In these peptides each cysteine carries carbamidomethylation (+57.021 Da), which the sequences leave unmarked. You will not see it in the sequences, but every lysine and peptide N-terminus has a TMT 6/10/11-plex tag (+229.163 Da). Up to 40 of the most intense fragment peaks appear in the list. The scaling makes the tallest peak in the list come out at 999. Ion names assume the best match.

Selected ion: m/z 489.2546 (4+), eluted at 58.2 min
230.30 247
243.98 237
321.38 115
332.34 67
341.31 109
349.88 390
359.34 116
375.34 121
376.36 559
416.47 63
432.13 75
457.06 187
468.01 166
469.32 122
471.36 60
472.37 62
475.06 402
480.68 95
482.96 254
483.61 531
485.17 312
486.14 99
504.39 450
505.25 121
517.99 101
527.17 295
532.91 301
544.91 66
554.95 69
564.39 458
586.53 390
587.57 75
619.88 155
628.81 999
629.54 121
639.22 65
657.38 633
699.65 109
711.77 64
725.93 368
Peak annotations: 376.36 y1 +K; 504.39 y2 +Q; 321.38 y3 2+ +H; 349.88 y4 2+ +G; 457.06 y9 3+; 532.91 y11 3+ +IN; 359.34 b1 +E; 472.37 b2 +I; 586.53 b3 +N; 699.65 b4 +L; 482.96 b6 2+ +QD(na); 657.38 b9 2+ +YEG; 725.93 b10 2+ +H; 564.39 y7 2+ or b7 2+; 485.17 p-H2O 4+; 505.25 y2 13C; 587.57 b3 13C
Likeliest peptide: EINLQDYEGHQK with a sodium ion in place of a proton (+21.982 Da); the site is not settled, 90%

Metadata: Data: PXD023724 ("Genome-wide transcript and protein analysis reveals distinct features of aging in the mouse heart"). This one is from Mus musculus. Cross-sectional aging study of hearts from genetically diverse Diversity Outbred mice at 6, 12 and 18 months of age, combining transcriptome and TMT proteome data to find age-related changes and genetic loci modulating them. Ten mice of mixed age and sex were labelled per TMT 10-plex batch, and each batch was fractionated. Sample conditions: strain: Diversity Outbred; material: heart; mixed in run: 10 mice of ages 6, 12 and 18 months, both sexes. The peptides result from digestion with trypsin. MS2 spectra: CID, acquired on Orbitrap Fusion. MS2 resolution: low (0.5 m/z tolerance).